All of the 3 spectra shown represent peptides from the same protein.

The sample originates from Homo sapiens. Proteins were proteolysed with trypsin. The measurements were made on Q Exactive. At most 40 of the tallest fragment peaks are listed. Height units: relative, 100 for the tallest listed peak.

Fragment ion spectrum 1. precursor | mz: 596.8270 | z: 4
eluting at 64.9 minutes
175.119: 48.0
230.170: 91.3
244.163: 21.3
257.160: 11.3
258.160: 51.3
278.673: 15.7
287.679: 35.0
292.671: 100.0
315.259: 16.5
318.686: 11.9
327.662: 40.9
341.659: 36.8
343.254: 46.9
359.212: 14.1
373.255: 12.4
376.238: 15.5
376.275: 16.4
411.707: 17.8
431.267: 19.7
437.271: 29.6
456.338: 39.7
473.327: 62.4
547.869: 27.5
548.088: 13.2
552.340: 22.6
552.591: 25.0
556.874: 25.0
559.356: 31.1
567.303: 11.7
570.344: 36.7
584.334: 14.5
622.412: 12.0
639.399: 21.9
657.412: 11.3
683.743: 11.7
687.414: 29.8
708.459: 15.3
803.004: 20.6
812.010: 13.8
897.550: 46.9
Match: [+229.1629]-ERS[+79.9663]PALK[+229.1629]S[+79.9663]PLQSVVVR (confidence 0.99)
Peak identities:
- y1+, 175.119
- cleaved tag, 230.170
- y2-NH3+, 257.160
- b2++, 258.160
- b3-H3PO4++, 292.671
- b3++, 341.659
- b1+, 359.212
- y3+, 373.255
- y5+, 559.356
- b3-H3PO4+, 584.334
- y6+, 687.414
- y13-H3PO4++, 803.004
- y8+, 897.550

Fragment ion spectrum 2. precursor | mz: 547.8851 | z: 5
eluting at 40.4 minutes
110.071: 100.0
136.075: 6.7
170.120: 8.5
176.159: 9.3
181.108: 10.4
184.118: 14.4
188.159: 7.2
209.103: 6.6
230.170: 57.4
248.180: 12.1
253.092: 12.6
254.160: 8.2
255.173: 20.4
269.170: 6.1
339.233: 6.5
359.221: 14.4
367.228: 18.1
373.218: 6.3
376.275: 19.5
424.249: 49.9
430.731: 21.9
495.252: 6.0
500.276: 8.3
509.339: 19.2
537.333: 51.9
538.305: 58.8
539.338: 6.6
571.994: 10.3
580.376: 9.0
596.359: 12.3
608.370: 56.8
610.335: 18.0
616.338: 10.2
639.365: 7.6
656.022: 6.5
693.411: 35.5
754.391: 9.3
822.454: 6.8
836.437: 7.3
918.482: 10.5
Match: [+229.1629]-HGLAHDEM[+15.9949]K[+229.1629]S[+79.9663]PREPGYK[+229.1629] (confidence 0.99)
Peak identities:
- immonium H, 110.071
- immonium Y, 136.075
- AH-CO internal, 181.108
- b1++, 184.118
- AH internal, 209.103
- cleaved tag, 230.170
- HD internal, 253.092
- PR internal, 254.160
- b3++, 269.170
- a1+, 339.233
- b1+, 367.228
- b5++, 373.218
- y1+, 376.275
- b2+, 424.249
- b6++, 430.731
- b7++, 495.252
- a3+, 509.339
- b3+, 537.333
- y7++, 538.305
- y2+, 539.338
- a4+, 580.376
- y3+, 596.359
- b4+, 608.370
- y4+, 693.411
- y5+, 822.454

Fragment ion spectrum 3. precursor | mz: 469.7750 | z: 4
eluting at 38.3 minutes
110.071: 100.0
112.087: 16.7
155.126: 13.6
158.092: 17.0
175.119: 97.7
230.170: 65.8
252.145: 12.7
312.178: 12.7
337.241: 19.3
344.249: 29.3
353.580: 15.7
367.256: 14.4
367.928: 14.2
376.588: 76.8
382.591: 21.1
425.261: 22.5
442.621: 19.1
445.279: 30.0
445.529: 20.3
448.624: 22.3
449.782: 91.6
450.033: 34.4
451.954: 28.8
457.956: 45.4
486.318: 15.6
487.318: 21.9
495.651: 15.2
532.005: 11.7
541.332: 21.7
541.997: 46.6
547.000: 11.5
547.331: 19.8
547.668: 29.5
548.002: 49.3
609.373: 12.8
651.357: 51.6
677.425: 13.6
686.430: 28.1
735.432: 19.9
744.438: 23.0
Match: [+229.1629]-NK[+229.1629]K[+229.1629]S[+79.9663]PEIHR (confidence 0.99)
Peak identities:
- immonium H, 110.071
- immonium R-NH3, 112.087
- y1-NH3+, 158.092
- y1+, 175.119
- cleaved tag, 230.170
- y2+, 312.178
- b3+++, 353.580
- y3+, 425.261
- parent-H3PO4++++, 445.279
- parent-H3PO4++++ M+1, 445.529
- y5+, 651.357
- b6-H3PO4++, 677.425

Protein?
Thyroid hormone receptor-associated protein 3 (THRAP3, Q9Y2W1).

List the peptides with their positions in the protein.
ERSPALKSPLQSVVVR (246-261), NKKSPEIHR (669-677), HGLAHDEMKSPREPGYK (689-705).

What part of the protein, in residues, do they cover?
They account for 42 of the protein's 955 residues (4%).